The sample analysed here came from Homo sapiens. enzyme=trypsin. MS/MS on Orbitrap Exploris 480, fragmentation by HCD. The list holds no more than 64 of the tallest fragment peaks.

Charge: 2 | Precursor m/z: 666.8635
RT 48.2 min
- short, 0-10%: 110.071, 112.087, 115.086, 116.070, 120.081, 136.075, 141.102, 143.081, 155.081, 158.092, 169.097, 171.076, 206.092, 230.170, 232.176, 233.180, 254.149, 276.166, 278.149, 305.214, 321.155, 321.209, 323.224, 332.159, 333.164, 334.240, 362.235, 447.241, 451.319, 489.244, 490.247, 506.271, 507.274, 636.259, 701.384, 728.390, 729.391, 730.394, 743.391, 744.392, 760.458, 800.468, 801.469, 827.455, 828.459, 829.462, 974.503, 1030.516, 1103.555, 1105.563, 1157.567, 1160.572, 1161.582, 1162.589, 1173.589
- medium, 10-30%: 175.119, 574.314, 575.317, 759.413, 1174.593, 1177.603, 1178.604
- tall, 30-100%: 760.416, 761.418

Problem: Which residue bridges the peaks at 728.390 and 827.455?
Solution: The peaks are 99.065 apart, matching valine (V) with residue mass 99.068.

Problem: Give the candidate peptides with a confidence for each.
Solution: [+304.2071]-GPDPGVPAYR
Match confidence: 98%
Other possibilities: n/a

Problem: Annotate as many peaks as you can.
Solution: y1 = 175.12, y4 = 506.27, y7 = 759.41, b1 = 362.24, b3 = 574.31, b5 = 728.39, b6 = 827.46, y1-NH3 = 158.09, y2-NH3 = 321.16, y4-NH3 = 489.24, a1 = 334.24, imm R-NH3 = 112.09, imm Y = 136.08, intact tag = 305.21

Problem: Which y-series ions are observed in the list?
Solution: y1, y4 and y7.

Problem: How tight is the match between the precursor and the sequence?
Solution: theoretical_mz=666.8652; error=-2.5 ppm.

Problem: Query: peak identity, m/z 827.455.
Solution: Peak at m/z 827.455, assigned b6: the first 6 residues (GPDPGV), charge 1+.